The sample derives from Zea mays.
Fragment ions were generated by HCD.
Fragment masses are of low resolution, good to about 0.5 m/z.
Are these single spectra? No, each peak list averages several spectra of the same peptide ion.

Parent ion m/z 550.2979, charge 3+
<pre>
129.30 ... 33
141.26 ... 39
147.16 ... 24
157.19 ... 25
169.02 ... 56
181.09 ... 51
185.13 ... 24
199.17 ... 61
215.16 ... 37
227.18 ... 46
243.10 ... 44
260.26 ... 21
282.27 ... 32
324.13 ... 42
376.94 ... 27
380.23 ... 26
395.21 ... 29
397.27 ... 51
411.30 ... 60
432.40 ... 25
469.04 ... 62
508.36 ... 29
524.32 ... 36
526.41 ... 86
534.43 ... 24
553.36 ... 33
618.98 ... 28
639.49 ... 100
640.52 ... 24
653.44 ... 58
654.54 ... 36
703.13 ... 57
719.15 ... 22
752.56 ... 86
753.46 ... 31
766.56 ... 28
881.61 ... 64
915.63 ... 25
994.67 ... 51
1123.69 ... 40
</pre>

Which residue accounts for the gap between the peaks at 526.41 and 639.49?
The step is 113.08; leucine or isoleucine (L/I) has residue mass 113.08 and matches it.

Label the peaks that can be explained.
y1 (147.16); b2-H2O (227.18); y2 (260.26); y6++ (376.94); y3-NH3 (380.23); b4-H2O (395.21); y3 (397.27); y7-H2O++ (432.40); y12+++ (469.04); b5-H2O or y4-H2O (508.36); y4 (526.41); b10-H2O++ or y9-H2O++ (553.36); y10++ (618.98); y5 (639.49); y5 M+1 (640.52); y12++ (703.13); y6 (752.56); y6 M+1 (753.46); y7 (881.61); y8 (994.67); y9 or b10 (1123.69)

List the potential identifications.
1) EDPALELELLEHLK (almost certain)

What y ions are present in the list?
y1, y2, y3, y4, y5, y6, y7, y8, y10 and y12.